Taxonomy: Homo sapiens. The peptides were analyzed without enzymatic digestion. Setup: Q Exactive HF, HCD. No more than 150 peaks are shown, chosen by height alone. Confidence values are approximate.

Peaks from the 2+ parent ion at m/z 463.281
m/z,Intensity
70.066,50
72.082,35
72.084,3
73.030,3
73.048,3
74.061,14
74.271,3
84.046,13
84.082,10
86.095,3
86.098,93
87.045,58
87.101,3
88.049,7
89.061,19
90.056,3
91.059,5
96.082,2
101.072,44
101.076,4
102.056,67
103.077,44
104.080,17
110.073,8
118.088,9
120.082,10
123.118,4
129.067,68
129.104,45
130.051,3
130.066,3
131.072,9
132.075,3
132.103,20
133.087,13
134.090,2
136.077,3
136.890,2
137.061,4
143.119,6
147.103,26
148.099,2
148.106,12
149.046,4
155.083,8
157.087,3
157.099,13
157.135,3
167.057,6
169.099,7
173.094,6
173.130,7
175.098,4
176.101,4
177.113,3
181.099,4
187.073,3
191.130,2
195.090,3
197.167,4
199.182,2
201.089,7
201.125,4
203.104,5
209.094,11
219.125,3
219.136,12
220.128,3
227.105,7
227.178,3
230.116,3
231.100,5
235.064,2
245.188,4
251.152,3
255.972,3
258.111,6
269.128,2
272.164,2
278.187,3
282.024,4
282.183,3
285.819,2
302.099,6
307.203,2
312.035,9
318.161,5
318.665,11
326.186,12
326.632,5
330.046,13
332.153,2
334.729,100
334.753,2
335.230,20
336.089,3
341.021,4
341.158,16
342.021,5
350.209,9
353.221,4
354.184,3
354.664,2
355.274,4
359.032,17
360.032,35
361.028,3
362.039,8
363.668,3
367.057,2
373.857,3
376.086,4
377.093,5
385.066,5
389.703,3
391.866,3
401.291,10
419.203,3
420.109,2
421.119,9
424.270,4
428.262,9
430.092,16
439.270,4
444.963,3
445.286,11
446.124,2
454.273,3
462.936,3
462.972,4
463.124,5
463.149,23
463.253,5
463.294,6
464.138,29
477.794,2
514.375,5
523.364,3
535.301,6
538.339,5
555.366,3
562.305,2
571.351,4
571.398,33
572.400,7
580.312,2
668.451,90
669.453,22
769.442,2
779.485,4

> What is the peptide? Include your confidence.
{"GAEPGLRLL": 0.99}

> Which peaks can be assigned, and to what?
334.729 = y6 2+, 86.098 = imm(L/I), 668.451 = y6, 129.067 = b2, 102.056 = imm(E), 70.066 = imm(P), 101.072 = a2, 571.398 = y5, 669.453 = y6 isotope, 132.103 = y1, 335.230 = y6 2+ isotope, 84.046 = imm(E-H2O), 401.291 = y3, 572.400 = y5 isotope, 258.111 = b3, 514.375 = y4, 424.270 = PGLR internal, 779.485 = y7-H2O, 245.188 = y2, 87.101 = imm(L/I) isotope, 454.273 = prec-H2O 2+, 227.178 = y2-H2O, 230.116 = a3

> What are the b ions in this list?
b2 and b3.

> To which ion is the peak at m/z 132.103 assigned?
m/z 132.103 is y1: the last residue (L), charge 1+.